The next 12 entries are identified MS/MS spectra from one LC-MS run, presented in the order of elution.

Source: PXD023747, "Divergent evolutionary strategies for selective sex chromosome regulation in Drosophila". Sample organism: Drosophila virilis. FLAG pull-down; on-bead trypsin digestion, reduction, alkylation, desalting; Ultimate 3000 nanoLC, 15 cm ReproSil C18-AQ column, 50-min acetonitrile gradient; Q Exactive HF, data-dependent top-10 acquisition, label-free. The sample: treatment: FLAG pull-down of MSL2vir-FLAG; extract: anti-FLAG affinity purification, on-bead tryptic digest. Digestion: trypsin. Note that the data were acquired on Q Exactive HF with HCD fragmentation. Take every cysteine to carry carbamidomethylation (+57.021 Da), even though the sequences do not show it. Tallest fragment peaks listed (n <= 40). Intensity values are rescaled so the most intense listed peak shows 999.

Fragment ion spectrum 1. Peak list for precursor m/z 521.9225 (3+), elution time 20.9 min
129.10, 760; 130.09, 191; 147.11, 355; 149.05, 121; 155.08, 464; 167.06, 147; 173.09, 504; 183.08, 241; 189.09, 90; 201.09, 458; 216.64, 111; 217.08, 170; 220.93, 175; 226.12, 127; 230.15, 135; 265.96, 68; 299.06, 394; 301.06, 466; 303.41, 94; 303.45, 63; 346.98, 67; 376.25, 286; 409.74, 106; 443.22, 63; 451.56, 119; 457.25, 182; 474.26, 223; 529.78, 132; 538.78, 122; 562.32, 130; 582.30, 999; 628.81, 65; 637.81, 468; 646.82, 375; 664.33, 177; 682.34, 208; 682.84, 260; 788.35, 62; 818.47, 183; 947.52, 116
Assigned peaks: {"147.11": "y1", "376.25": "y3", "562.32": "y5", "818.47": "y8", "409.74": "y8²⁺", "947.52": "y9", "474.26": "y9²⁺", "538.78": "y10²⁺", "582.30": "y11²⁺", "646.82": "y12²⁺", "682.34": "y13²⁺", "201.09": "b2", "129.10": "y1-H2O", "130.09": "y1-NH3", "529.78": "y10-H2O²⁺", "637.81": "y12-H2O²⁺", "183.08": "b2-H2O", "173.09": "a2", "189.09": "internal-ES-CO", "217.08": "internal-ES", "230.15": "internal-TK", "682.84": "y13²⁺ M+1"}
Sequence: EAAESEEGAKADTKK
Conf.: 99%
Molecular formula: C63H106N18O28 | Theoretical neutral mass: 1562.7424 Da | Bond coverage: 9 of 14 | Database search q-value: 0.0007 | Protein match: Large ribosomal subunit protein eL13 (Dvir\GJ17923, B4M9F1)

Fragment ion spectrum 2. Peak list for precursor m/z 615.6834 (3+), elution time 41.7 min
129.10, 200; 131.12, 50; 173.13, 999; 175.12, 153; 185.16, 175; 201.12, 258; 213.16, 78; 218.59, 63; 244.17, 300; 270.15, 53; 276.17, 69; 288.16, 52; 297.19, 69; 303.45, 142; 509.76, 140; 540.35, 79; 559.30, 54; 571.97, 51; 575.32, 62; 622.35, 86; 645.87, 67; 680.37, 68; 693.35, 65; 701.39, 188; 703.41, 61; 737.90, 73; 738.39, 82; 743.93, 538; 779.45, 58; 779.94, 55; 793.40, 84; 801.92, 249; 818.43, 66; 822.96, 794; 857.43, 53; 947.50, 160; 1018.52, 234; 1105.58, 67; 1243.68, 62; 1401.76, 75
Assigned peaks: {"244.17": "y2", "540.35": "y5", "645.87": "y11²⁺", "743.93": "y13²⁺", "779.45": "y14²⁺", "822.96": "y15²⁺", "201.12": "b2", "288.16": "b3", "129.10": "y1-H2O", "270.15": "b3-H2O", "173.13": "a2", "297.19": "internal-PAK"}
Sequence: TVSAPVVQTRHEPAKPK
Conf.: 90%
Molecular formula: C81H137N25O24 | Theoretical neutral mass: 1844.0268 Da | Bond coverage: 6 of 16 | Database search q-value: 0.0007 | Protein match: Uncharacterized protein (Dvir\GJ10887, B4M473)

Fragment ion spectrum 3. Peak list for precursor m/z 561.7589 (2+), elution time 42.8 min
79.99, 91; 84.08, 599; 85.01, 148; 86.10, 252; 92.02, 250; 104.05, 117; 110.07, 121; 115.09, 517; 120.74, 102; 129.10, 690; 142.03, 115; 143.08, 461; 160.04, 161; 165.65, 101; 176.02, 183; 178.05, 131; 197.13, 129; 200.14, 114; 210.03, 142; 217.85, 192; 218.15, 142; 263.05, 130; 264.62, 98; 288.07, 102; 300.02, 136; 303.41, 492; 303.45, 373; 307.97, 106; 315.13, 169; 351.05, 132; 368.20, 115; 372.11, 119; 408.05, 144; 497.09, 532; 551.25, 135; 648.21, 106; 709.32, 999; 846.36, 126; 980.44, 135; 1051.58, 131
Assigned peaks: {"218.15": "y2", "551.25": "y5", "709.32": "y7", "980.44": "y10", "143.08": "b2", "315.13": "b4", "129.10": "y1-H2O", "115.09": "a2", "84.08": "immonium K-NH3", "104.05": "immonium M"}
Sequence: AADGVSASDMAK
Conf.: 90%
Molecular formula: C44H75N13O19S | Theoretical neutral mass: 1121.5023 Da | Bond coverage: 5 of 11 | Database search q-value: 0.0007 | Protein match: RRM domain-containing protein (Dvir\GJ21111, B4LMM0)

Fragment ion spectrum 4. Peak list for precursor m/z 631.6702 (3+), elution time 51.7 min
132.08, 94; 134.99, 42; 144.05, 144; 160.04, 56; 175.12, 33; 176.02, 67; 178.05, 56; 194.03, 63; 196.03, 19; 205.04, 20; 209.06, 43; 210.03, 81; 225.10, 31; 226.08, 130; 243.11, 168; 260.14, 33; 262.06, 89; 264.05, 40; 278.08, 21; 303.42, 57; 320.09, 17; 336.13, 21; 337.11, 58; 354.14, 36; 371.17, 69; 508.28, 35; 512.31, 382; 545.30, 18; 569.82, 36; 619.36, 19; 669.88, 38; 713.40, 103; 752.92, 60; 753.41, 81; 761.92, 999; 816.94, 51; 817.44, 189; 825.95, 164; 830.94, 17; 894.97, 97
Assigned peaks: {"175.12": "y1", "512.31": "y8²⁺", "569.82": "y9²⁺", "619.36": "y10²⁺", "669.88": "y11²⁺", "713.40": "y12²⁺", "761.92": "y13²⁺", "508.28": "y13³⁺", "825.95": "y14²⁺", "243.11": "b2", "371.17": "b3", "752.92": "y13-H2O²⁺", "753.41": "y13-NH3²⁺", "816.94": "y14-H2O²⁺", "817.44": "y14-NH3²⁺", "225.10": "b2-H2O", "226.08": "b2-NH3", "354.14": "b3-NH3"}
Sequence: NQQPSTVDLRLEHLSR
Conf.: 99%
Molecular formula: C79H133N27O27 | Theoretical neutral mass: 1891.9864 Da | Bond coverage: 8 of 15 | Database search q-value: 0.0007 | Protein match: Uncharacterized protein (Dvir\GJ10887, B4M473)

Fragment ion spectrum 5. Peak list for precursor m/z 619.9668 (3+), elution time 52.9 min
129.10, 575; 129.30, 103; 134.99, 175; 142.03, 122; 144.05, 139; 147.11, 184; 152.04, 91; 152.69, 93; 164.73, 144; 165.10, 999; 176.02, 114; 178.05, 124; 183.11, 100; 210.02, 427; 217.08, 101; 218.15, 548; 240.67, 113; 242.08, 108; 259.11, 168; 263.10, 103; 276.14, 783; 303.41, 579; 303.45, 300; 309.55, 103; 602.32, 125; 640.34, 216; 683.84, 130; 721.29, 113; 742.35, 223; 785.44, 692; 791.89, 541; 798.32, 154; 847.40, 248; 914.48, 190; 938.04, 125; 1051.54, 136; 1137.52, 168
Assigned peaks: {"147.11": "y1", "218.15": "y2", "785.44": "y7", "914.48": "y8", "1051.54": "y9", "742.35": "y13²⁺", "791.89": "y14²⁺", "276.14": "b2", "129.10": "y1-H2O", "259.11": "b2-NH3", "847.40": "b15-H2O²⁺"}
Sequence: FQVDSETHEPLEVEAK
Conf.: 90%
Molecular formula: C81H124N20O30 | Theoretical neutral mass: 1856.8792 Da | Bond coverage: 7 of 15 | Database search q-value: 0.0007 | Protein match: Exosome complex exonuclease RRP44 (Dvir\GJ23805, B4LXN5)

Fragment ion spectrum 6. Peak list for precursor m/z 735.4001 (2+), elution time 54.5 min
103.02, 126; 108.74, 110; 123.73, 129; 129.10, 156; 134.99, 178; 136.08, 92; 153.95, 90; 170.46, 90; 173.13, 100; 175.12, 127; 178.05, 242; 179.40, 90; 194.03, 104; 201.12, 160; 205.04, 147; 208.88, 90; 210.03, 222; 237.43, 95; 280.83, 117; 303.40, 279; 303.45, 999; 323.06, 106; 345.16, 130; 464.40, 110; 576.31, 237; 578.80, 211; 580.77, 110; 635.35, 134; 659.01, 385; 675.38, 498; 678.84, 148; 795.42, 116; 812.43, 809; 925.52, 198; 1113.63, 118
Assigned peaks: {"175.12": "y1", "576.31": "y5", "675.38": "y6", "812.43": "y7", "925.52": "y8", "578.80": "y10²⁺", "635.35": "y11²⁺", "201.12": "b2", "795.42": "b7", "173.13": "a2", "345.16": "internal-LCA"}
Sequence: LSLCALHVTQTAR
Conf.: 99%
Molecular formula: C62H108N20O19S | Theoretical neutral mass: 1468.7820 Da | Bond coverage: 7 of 12 | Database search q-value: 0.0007 | Protein match: Large ribosomal subunit protein eL18 (Dvir\GJ13360, B4LI71)

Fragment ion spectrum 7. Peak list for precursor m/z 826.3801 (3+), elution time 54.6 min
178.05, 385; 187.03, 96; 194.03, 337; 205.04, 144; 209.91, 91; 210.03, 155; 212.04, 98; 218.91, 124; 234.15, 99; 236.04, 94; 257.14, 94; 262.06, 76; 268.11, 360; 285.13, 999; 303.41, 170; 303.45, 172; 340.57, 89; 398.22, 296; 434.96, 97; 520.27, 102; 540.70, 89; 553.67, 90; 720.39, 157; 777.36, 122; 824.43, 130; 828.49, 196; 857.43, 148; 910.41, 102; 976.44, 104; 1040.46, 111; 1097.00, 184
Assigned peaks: {"234.15": "y2", "520.27": "y5", "720.39": "y7", "1040.46": "y18²⁺", "1097.00": "y19²⁺", "285.13": "b2", "398.22": "b3", "257.14": "a2"}
Sequence: FHLESDYENENELHSLNATSK
Conf.: 90%
Molecular formula: C106H157N29O40 | Theoretical neutral mass: 2476.1143 Da | Bond coverage: 5 of 20 | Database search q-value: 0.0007 | Protein match: LEM domain-containing protein (Dvir\GJ19700, B4MCI7)

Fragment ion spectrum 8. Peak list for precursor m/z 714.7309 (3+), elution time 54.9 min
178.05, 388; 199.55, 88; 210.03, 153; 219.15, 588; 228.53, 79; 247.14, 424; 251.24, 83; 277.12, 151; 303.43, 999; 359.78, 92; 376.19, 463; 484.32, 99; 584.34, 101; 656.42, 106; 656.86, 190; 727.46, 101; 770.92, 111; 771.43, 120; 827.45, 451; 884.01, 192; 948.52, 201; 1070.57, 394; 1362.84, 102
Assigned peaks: {"656.42": "y6", "727.46": "y7", "1070.57": "y10", "656.86": "y12²⁺", "770.92": "y14²⁺", "827.45": "y15²⁺", "884.01": "y16²⁺", "948.52": "y17²⁺", "247.14": "b2", "376.19": "b3", "584.34": "b5-H2O", "219.15": "a2", "277.12": "internal-FE", "771.43": "y14²⁺ M+1"}
Sequence: VFEIILDKNPDMAAGRKPK
Conf.: 90%
Molecular formula: C96H160N26O27S | Theoretical neutral mass: 2141.1667 Da | Bond coverage: 8 of 18 | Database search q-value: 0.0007 | Protein match: Eukaryotic translation initiation factor 2 subunit 2 (Dvir\GJ13811, B4LGP4)

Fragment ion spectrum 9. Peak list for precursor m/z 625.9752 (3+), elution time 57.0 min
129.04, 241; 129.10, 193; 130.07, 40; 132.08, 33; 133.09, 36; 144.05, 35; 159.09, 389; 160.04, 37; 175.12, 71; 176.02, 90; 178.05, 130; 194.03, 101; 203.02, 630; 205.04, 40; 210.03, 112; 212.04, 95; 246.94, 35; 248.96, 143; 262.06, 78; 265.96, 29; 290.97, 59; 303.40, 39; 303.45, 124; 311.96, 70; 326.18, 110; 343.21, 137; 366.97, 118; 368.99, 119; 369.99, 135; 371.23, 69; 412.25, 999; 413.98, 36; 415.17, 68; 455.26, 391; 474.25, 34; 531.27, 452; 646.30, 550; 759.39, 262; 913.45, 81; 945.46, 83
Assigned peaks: {"175.12": "y1", "343.21": "y3", "474.25": "y4", "531.27": "y5", "646.30": "y6", "759.39": "y7", "945.46": "y8", "326.18": "y3-NH3", "913.45": "b9-H2O", "415.17": "internal-PMAD", "159.09": "immonium W"}
Sequence: LSKPMADSTWIDGMPAR
Conf.: 90%
Molecular formula: C81H130N22O25S2 | Theoretical neutral mass: 1874.9019 Da | Bond coverage: 7 of 16 | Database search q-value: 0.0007 | Protein match: Uncharacterized protein (Dvir\GJ10887, B4M473)

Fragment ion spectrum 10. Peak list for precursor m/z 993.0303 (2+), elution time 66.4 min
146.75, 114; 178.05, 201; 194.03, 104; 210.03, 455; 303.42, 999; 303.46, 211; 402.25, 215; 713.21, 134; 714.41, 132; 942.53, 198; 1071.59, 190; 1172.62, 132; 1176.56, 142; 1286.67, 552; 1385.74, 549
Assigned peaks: {"402.25": "y3", "942.53": "y8", "1071.59": "y9", "1172.62": "y10", "1286.67": "y11", "1385.74": "y12"}
Sequence: LAIGNMVNTEEVQAIVQR
Conf.: 90%
Molecular formula: C84H145N25O28S | Theoretical neutral mass: 1984.0412 Da | Bond coverage: 6 of 17 | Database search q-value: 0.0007 | Protein match: Uncharacterized protein (Dvir\GJ20789, B4LJQ5)

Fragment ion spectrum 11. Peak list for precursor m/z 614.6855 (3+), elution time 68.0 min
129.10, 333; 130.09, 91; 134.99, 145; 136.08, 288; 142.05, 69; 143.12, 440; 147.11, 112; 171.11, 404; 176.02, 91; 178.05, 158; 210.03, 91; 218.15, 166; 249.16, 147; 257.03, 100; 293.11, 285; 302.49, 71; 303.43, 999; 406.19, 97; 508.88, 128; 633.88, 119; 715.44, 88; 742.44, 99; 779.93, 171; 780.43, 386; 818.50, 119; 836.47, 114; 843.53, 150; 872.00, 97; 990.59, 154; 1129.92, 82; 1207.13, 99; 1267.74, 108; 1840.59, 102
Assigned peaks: {"147.11": "y1", "218.15": "y2", "715.44": "y7", "843.53": "y8", "990.59": "y9", "633.88": "y11²⁺", "779.93": "y13²⁺", "836.47": "y14²⁺", "872.00": "y15²⁺", "171.11": "b2", "129.10": "y1-H2O", "130.09": "y1-NH3", "143.12": "a2", "136.08": "immonium Y"}
Sequence: VAIYEYLFKEGVIVAK
Conf.: 99%
Molecular formula: C90H140N18O23 | Theoretical neutral mass: 1841.0339 Da | Bond coverage: 9 of 15 | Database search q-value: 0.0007 | Protein match: Plectin/eS10 N-terminal domain-containing protein (Dvir\GJ15969, B4MAS4)

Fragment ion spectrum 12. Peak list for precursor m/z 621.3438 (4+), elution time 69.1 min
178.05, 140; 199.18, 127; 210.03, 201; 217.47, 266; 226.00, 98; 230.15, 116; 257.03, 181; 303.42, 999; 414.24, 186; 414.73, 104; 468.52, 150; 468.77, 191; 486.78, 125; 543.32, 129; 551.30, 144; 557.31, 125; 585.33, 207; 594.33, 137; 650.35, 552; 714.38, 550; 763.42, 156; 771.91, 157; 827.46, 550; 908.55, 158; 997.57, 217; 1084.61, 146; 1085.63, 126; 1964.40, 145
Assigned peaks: {"585.33": "y5", "714.38": "y6", "827.46": "y7", "414.24": "y7²⁺", "997.57": "y9", "1084.61": "y10", "557.31": "b10²⁺", "650.35": "b12²⁺", "771.91": "b15²⁺", "230.15": "y2-H2O"}
Sequence: [Acetyl]-ASKVSRDTLLEGVSGILEHSLTK
Conf.: 90%
Molecular formula: C107H184N30O37 | Theoretical neutral mass: 2481.3439 Da | Bond coverage: 8 of 22 | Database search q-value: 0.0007 | Protein match: Large ribosomal subunit protein uL1 (Dvir\GJ11814, B4LDM3)